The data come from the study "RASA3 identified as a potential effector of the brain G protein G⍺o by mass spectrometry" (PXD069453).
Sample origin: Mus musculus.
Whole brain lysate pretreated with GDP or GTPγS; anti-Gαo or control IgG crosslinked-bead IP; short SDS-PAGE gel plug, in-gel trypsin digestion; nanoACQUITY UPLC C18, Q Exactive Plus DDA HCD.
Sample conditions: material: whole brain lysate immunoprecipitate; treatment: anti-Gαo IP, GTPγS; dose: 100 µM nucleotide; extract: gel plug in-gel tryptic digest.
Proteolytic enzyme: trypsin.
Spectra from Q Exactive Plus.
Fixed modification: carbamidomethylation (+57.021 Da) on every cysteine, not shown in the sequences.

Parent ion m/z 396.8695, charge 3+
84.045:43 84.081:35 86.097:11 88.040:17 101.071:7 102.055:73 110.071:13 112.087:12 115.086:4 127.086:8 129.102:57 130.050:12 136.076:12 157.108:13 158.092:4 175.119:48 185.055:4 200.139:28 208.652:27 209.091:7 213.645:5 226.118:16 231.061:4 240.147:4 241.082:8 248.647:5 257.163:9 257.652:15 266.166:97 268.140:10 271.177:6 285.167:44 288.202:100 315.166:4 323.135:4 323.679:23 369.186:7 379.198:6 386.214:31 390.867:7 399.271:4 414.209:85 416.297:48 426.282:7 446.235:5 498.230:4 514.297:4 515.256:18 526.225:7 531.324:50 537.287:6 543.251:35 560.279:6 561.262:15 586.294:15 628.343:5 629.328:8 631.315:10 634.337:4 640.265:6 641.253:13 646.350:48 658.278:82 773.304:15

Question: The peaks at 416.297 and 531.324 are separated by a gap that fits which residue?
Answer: The two peaks differ by 115.027; this matches aspartate (D), residue mass 115.027.

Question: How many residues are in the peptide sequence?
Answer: Number of residues: 9.

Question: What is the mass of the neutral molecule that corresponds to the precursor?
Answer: From (m/z − 1.00728) × 3 we get 1187.587 Da.

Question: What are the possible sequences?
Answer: RQEEN(deam)DKLR (prob. 0.99)

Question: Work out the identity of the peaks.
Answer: 84.045: Imm-E-H2O; 84.081: Imm-K-NH3; 86.097: Imm-L/I; 88.040: Imm-D; 101.071: Imm-Q; 102.055: Imm-E; 112.087: Imm-R-NH3; 157.108: y1-H2O; 158.092: y1-NH3; 175.119: y1; 200.139: y3-NH3 2+; 208.652: y3 2+; 231.061: internal-N(deam)D; 257.163: y4-H2O 2+; 257.652: y4-NH3 2+; 266.166: y4 2+; 268.140: b2-NH3; 271.177: y2-NH3; 285.167: b2; 288.202: y2; 315.166: y5-NH3 2+; 323.679: y5 2+; 379.198: y6-H2O 2+; 386.214: a3; 390.867: prec-H2O 3+; 399.271: y3-NH3; 414.209: b3; 416.297: y3; 514.297: y4-NH3; 515.256: a4; 526.225: b4-NH3; 531.324: y4; 543.251: b4; 628.343: y5-H2O; 629.328: y5-NH3; 640.265: b5-H2O; 641.253: b5-NH3; 646.350: y5; 658.278: b5; 773.304: b6